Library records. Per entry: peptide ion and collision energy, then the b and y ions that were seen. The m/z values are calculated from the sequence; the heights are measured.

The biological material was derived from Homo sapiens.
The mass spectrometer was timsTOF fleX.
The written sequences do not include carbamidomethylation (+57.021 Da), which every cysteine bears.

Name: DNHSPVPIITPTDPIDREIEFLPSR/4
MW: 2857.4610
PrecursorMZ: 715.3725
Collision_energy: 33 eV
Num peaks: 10
551.221 38 b5
860.426 53 b8
892.963 71 y15^2
934.979 84 b17^2
943.486 100 y16^2
973.510 83 b9
1000.028 48 y17^2
1056.570 74 y18^2
1074.558 38 b10
1246.673 57 y22^2

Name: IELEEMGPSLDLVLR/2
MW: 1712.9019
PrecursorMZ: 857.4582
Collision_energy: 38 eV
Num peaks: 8
745.344 12 b6
802.365 12 b7
912.551 61 y8
969.573 100 y9
986.450 30 b9
1100.613 35 y10
1214.561 37 b11
1229.656 35 y11

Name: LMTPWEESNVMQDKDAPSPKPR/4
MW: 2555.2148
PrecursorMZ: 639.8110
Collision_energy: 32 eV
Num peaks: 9
685.348 80 y12^2
867.468 78 y8
887.397 87 b7
899.941 67 y16^2
938.416 22 b16^2
964.463 100 y17^2
995.563 18 y9
1057.502 71 y18^2
1088.472 56 b9

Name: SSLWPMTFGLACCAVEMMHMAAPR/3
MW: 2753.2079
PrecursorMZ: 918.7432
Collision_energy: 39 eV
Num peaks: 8
702.306 58 y12^2
902.893 18 y16^2
944.426 100 y8
950.444 91 b8
976.427 82 y17^2
1026.951 89 y18^2
1092.471 79 y19^2
1140.997 84 y20^2